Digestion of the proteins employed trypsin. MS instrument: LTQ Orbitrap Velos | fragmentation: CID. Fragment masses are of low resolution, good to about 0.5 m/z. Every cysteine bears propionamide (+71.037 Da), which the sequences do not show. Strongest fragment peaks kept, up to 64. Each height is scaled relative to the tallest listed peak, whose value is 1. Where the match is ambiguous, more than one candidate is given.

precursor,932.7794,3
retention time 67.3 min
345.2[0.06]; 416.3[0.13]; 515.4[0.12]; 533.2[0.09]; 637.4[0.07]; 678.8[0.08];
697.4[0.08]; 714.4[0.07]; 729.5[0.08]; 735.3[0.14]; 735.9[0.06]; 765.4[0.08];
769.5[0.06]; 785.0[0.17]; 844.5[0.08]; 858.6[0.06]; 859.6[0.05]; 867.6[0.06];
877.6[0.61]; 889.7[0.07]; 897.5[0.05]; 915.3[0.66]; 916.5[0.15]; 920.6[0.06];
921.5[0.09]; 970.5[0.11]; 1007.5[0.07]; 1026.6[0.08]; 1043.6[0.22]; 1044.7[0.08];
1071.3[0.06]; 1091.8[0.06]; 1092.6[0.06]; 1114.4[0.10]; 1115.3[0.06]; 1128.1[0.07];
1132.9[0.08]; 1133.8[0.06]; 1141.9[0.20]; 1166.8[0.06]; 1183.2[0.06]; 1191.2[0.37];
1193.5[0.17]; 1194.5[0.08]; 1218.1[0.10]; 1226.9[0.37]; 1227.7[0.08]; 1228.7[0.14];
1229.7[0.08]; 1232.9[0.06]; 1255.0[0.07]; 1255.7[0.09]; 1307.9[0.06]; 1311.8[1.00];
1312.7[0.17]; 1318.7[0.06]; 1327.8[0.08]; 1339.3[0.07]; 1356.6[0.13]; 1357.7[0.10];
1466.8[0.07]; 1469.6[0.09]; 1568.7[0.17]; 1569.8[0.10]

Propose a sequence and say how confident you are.
NPGNGDAAFYGEYLVNAQGEDVVAGIR - 0.99

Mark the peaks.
{"345.2": "y3+", "416.3": "y4+", "515.4": "y5+", "678.8": "b13++", "697.4": "b8+", "729.5": "y7+", "735.3": "b14++", "785.0": "b15++", "844.5": "b9+", "877.6": "b17++", "897.5": "y9-H2O+", "915.3": "y9+", "916.5": "y9+ 13C", "1007.5": "b10+", "1026.6": "y10-NH3+", "1043.6": "y10+", "1044.7": "y10+ 13C", "1141.9": "b22++", "1191.2": "b23++", "1193.5": "b12+", "1194.5": "b12+ 13C", "1226.9": "b24++", "1228.7": "y12+", "1229.7": "y12+ 13C", "1255.0": "b25++", "1311.8": "b26++", "1327.8": "y13+", "1356.6": "b13+", "1357.7": "b13+ 13C", "1469.6": "b14+", "1568.7": "b15+", "1569.8": "b15+ 13C"}